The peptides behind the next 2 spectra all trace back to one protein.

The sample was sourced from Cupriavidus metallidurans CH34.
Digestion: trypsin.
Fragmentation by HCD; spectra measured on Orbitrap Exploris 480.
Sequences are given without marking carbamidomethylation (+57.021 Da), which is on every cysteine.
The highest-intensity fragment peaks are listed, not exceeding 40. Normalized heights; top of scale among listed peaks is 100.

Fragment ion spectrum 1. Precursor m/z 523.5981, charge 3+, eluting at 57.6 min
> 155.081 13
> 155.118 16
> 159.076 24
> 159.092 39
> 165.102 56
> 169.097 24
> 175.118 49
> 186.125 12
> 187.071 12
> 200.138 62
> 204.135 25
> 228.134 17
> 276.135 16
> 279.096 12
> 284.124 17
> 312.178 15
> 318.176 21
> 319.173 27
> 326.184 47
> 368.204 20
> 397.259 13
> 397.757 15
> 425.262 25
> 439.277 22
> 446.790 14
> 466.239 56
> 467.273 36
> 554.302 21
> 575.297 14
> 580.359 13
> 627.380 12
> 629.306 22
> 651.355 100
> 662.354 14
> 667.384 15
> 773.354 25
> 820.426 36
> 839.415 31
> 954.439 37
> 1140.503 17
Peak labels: y4 466.239, y1 175.118, b4 467.273, y3 319.173, y7 773.354, y5 629.306, a4 439.277, b3 368.204, b6 667.384, b5 580.359
ID: RPNVLSEGSYFSGR
Certainty: almost certain

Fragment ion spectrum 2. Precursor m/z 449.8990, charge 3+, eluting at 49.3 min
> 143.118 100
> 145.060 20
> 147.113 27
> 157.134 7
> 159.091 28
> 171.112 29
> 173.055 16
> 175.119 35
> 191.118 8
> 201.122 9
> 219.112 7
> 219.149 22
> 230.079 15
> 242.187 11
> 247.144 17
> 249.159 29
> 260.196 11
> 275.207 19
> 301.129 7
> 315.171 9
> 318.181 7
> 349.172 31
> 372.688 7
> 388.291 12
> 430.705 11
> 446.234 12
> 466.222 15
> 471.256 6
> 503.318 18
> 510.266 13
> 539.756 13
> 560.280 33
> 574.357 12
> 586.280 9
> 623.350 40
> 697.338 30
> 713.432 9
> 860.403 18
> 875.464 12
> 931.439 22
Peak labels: a2 143.118, y1 175.119, y5 560.280, y6 2+ 349.172, y6 697.338, b2 171.112, internal VF-CO 219.149, y8 931.439, internal GD-CO 145.060, y7 860.403, internal VF 247.144, internal GD 173.055, y8 2+ 466.222, y9 2+ 539.756, y4 446.234, y7 2+ 430.705, a3 242.187, internal FA-CO 191.118, internal VFA 318.181, internal YH 301.129, internal FA 219.112
ID: AVVFAYHNVGDR
Certainty: almost certain

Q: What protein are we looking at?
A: Formyltransferase (Rmet_4591, Q1LEH3).

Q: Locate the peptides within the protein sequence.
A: AVVFAYHNVGDR (3-14), RPNVLSEGSYFSGR (188-201).

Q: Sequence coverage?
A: 26 of its 308 residues (8%).